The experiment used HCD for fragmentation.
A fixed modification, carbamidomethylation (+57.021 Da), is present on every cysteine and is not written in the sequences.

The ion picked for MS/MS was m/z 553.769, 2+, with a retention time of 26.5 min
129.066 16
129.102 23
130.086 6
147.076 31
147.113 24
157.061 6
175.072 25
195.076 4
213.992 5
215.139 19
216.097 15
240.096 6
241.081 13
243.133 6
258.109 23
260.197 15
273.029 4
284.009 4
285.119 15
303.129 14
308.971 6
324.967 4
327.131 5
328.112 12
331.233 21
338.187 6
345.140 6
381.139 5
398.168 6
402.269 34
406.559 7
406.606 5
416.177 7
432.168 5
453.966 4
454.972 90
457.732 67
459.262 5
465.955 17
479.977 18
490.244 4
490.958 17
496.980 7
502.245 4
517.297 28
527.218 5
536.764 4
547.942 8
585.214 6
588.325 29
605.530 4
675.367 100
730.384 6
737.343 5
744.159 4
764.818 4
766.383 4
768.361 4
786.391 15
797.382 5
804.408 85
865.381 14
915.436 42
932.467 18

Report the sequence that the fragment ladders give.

With a charge of 2+, the precursor at m/z 553.769 amounts to 1105.523 Da as a neutral molecule.

y ladder as read from the C-terminus, with water plus a proton (19.018) as the base:
y1 147.113: +128.095 = K
y2 260.197: +113.084 = L/I
y3 331.233: +71.036 = A
y4 402.269: +71.036 = A
y5 517.297: +115.028 = D
y7 675.367: +158.070 = perhaps A + S, or G + T (order unknown)
y8 804.408: +129.041 = E
y9 932.467: +128.059 = Q
From: last y ion; to: whole peptide (MH+); difference: 174.06 = tentatively S + S

Take a proton (1.007) as the start and read the b series from the N-terminus:
b2 175.072: +174.065 = tentatively S + S
b3 303.129: +128.057 = Q
b4 432.168: +129.039 = E

Sequence with mass gaps: (174.065 Da)QE(158.070 Da)DAALK. L stands for leucine or isoleucine, which have the same mass.

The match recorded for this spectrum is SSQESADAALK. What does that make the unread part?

Gap 174.065 -> SS (174.064)
Gap 158.070 -> SA (158.069)
Total: 1105.525 Da calculated, 1105.523 Da from the precursor.

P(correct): 99%
Interpreted peaks:
147.113	y1
260.197	y2
331.233	y3
402.269	y4
517.297	y5
675.367	y7
338.187	y7++
804.408	y8
932.467	y9
175.072	b2
303.129	b3
432.168	b4
129.102	y1-H2O
130.086	y1-NH3
786.391	y8-H2O
915.436	y9-NH3
457.732	y9-H2O++
157.061	b2-H2O
285.119	b3-H2O
147.076	a2
216.097	internal SQ
240.096	internal QE-H2O
258.109	internal QE
327.131	internal SQE-H2O
345.140	internal SQE
416.177	internal QESA